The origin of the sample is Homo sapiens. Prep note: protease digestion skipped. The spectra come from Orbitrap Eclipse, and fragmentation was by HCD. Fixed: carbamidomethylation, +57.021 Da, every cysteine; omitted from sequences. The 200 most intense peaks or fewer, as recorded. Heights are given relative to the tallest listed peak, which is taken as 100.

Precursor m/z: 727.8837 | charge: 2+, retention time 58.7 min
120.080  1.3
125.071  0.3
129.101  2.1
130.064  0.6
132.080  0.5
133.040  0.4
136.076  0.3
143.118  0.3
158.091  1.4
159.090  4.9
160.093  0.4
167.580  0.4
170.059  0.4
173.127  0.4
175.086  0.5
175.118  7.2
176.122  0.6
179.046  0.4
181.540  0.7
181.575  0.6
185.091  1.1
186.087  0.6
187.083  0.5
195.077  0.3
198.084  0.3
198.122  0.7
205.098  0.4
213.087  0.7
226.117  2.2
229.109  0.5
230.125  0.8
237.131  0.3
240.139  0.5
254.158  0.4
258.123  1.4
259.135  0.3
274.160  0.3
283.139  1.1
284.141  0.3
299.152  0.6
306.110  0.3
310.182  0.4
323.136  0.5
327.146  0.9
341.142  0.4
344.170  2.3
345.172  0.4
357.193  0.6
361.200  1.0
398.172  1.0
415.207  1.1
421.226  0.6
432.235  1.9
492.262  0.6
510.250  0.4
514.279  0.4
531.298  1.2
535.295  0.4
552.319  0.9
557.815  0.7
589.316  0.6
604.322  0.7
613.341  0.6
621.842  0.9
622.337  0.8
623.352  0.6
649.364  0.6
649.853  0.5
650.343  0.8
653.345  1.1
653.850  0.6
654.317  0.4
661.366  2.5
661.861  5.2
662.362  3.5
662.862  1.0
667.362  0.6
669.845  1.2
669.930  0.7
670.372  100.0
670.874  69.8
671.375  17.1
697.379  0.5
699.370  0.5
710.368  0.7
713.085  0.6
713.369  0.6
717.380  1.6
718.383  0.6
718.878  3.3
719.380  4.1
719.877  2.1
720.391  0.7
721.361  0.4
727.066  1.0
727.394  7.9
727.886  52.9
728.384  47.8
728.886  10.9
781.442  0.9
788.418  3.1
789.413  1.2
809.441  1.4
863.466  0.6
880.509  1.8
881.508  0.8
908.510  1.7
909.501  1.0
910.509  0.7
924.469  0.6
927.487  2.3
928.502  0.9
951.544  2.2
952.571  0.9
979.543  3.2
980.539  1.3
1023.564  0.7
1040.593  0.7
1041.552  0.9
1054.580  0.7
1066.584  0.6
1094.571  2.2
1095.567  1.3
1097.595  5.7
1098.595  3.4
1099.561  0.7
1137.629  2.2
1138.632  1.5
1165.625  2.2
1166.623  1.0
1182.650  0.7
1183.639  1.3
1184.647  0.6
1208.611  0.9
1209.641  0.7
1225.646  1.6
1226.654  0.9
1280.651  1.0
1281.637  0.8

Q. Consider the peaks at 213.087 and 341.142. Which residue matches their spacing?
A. The interval measures 128.055 and matches glutamine (Q), residue mass 128.059.

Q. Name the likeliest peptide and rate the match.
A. DPQGIRAWVAWR, probability 99%

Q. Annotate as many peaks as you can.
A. {"175.118": "y1", "361.200": "y2", "432.235": "y3", "531.298": "y4", "717.380": "y5", "788.418": "y6", "557.815": "y9^2+", "621.842": "y10^2+", "670.372": "y11^2+", "213.087": "b2", "341.142": "b3", "924.469": "b8", "1094.571": "b10", "1280.651": "b11", "158.091": "y1-NH3", "344.170": "y2-NH3", "415.207": "y3-NH3", "514.279": "y4-NH3", "927.487": "y7-NH3", "1097.595": "y9-NH3", "1225.646": "y10-NH3", "661.861": "y11-NH3^2+", "195.077": "b2-H2O", "323.136": "b3-H2O", "721.361": "b7-NH3", "185.091": "a2", "718.878": "p-H2O^2+", "727.886": "p^2+", "186.087": "int(QG)", "198.122": "int(PQ-CO)", "226.117": "int(PQ)", "258.123": "int(AW)", "283.139": "int(PQG)", "357.193": "int(AWV)", "159.090": "imm. W", "160.093": "imm. W isotope", "176.122": "y1 isotope", "284.141": "int(PQG) isotope", "345.172": "y2-NH3 isotope", "662.362": "y11-NH3^2+ isotope", "662.862": "y11-NH3^2+ 2nd isotope", "670.874": "y11^2+ isotope", "671.375": "y11^2+ 2nd isotope", "718.383": "y5 isotope", "719.380": "p-H2O^2+ isotope", "719.877": "p-H2O^2+ 2nd isotope", "728.384": "p^2+ isotope", "728.886": "p^2+ 2nd isotope", "1095.567": "b10 isotope", "1098.595": "y9-NH3 isotope", "1226.654": "y10-NH3 isotope"}

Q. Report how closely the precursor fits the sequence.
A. Calc. m/z 727.8862, error -3.4 ppm.